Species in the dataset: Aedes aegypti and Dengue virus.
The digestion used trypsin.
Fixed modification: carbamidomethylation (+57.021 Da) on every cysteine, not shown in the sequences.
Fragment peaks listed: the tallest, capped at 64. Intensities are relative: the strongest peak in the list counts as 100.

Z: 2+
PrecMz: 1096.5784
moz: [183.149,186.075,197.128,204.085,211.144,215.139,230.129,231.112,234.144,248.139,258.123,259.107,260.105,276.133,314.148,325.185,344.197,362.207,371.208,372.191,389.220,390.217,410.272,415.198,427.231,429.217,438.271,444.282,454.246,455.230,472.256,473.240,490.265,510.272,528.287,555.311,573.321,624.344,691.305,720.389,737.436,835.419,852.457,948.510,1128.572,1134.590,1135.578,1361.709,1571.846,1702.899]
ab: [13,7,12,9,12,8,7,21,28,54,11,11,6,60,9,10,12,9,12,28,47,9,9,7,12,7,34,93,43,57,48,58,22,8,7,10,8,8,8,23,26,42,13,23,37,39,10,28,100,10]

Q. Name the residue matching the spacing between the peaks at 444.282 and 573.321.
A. Gap: 129.039 | Match: glutamate (E) | Residue mass: 129.043

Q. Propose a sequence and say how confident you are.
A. QFLTMPLGGIWLDFEPISK
Posterior probability: 99%

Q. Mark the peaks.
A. y14 (1571.846), y4 (444.282), b2 (276.133), b4-17 (473.240), a2 (248.139), b4-18 (472.256), b3 (389.220), y7 (835.419), y9 (1134.590), internal PLGGI (438.271), b3-17 (372.191), y12 (1361.709), y2 (234.144), y6 (720.389), y8 (948.510), b4 (490.265), internal PL-28 (183.149), b3-18 (371.208), internal LT-18 (197.128), internal PL (211.144), internal FLT-18 (344.197), b2-17 (259.107), b2-18 (258.123), internal PLGG (325.185), y15 (1702.899), y5-18 (555.311), internal FLT (362.207), y5 (573.321), y10^2+ (624.344), internal LT (215.139), internal WLD (415.198)

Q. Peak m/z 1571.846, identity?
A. The signal at m/z 1571.846 is annotated y14: the last 14 residues (PLGGIWLDFEPISK), charge 1+.

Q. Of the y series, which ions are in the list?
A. y2, y4, y5, y6, y7, y8, y9, y10, y12, y14 and y15.

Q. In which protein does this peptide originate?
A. AAEL006992-PA (CYP6AG6, A0A1S4FF88, Aedes aegypti), residues 481 to 499.

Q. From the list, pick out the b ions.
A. b2, b3 and b4.